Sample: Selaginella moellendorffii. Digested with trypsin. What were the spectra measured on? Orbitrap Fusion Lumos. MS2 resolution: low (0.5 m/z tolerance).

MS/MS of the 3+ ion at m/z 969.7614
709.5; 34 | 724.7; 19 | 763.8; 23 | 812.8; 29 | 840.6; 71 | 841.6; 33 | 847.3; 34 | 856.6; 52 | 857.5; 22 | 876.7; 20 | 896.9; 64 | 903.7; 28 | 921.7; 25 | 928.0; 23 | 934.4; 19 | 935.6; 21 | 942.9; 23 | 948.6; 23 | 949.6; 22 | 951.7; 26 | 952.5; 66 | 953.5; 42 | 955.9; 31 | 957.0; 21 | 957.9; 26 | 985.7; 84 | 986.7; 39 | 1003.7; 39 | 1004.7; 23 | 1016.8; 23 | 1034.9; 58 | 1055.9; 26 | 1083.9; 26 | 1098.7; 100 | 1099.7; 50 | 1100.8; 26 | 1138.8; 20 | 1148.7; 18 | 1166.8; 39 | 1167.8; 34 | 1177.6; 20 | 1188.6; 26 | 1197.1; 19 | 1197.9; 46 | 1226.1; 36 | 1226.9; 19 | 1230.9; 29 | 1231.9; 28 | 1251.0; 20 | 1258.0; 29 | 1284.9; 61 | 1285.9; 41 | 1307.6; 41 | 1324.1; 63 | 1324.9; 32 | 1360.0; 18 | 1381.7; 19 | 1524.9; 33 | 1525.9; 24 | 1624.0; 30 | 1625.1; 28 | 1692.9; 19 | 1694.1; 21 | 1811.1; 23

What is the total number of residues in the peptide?
The peptide has 24 residues.

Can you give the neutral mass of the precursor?
The m/z less the proton mass (1.00728), all multiplied by 3, is 2906.262 Da.

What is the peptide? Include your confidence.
{"FFYGPDIYYDNEVSVLEM(+15.99)DGQFDK": "secure"}

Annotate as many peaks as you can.
y6 709.5 | y7 856.6 | y8 985.7 | y9 1098.7 | y11 1284.9 | y17^2+ 1034.9 | y20^2+ 1197.1 | b7 840.6 | b8 1003.7 | b9 1166.8 | b12 1524.9 | b13 1624.0 | b13^2+ 812.8 | b14-H2O 1692.9 | b14-H2O^2+ 847.3 | b15-H2O^2+ 896.9 | a9 1138.8 | b7 iso1 841.6 | y7 iso1 857.5 | y8 iso1 986.7 | b8 iso1 1004.7 | y9 iso1 1099.7 | b9 iso1 1167.8 | y11 iso1 1285.9 | b12 iso1 1525.9 | b13 iso1 1625.1 | b14-H2O iso1 1694.1

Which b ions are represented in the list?
b7, b8, b9, b12 and b13.

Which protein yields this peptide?
Phosphoribulokinase (SELMODRAFT_184990, D8T382), residues 335 to 358.

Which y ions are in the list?
y6, y7, y8, y9, y11, y17 and y20.